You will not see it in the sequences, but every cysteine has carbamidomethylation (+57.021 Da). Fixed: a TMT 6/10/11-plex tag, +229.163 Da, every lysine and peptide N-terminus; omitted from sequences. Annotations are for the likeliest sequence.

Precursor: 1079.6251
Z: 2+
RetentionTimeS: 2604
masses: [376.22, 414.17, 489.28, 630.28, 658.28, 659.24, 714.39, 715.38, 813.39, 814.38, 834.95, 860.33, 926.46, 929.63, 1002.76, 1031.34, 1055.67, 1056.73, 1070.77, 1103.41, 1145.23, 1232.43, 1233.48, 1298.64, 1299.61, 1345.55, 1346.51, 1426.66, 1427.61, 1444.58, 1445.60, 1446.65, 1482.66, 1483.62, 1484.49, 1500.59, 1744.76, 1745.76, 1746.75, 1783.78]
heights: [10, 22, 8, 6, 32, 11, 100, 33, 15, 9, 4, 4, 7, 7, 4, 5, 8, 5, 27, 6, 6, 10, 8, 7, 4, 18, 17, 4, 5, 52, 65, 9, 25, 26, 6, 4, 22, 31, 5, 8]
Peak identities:
y4: 714.39
b10: 1444.58
y4 M+1: 715.38
b4: 658.28
parent-H2O++: 1070.77
y10-NH3: 1483.62
y10-H2O: 1482.66
y12: 1744.76
b2: 414.17
b9: 1345.55
b9 M+1: 1346.51
y5: 813.39
b4 M+1: 659.24
y1: 376.22
b8: 1232.43
y5 M+1: 814.38
y7: 1055.67
b8 M+1: 1233.48
y2: 489.28
y13++: 929.63
y9: 1298.64
y6: 926.46
y10-NH3 M+1: 1484.49
b7: 1103.41
a4: 630.28
b10-NH3: 1427.61
y7 M+1: 1056.73
b5: 860.33
y10: 1500.59
b10-H2O: 1426.66
y9 M+1: 1299.61
Potential peptides:
1. ALPFW(+15.99)NEEIVPQIK (fairly confident, 90%)
Modified residues: oxidation on W5; Chemical formula: C97[13C]8H162N20[15N]2O26; Calculated monoisotopic mass: 2157.2240 Da; Precursor error: +5.4 ppm; Matched intensity: 79%; Bond coverage: 10 of 13

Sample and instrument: In terms of species, the sample is from Homo sapiens. Sample details: material: cultured cells (cell lysate); medium: RPMI with 10% FBS. The digest was prepared with trypsin. MS2 spectra: CID, acquired on Orbitrap Fusion Lumos. Low-resolution MS/MS; allow 0.5 m/z on fragment masses.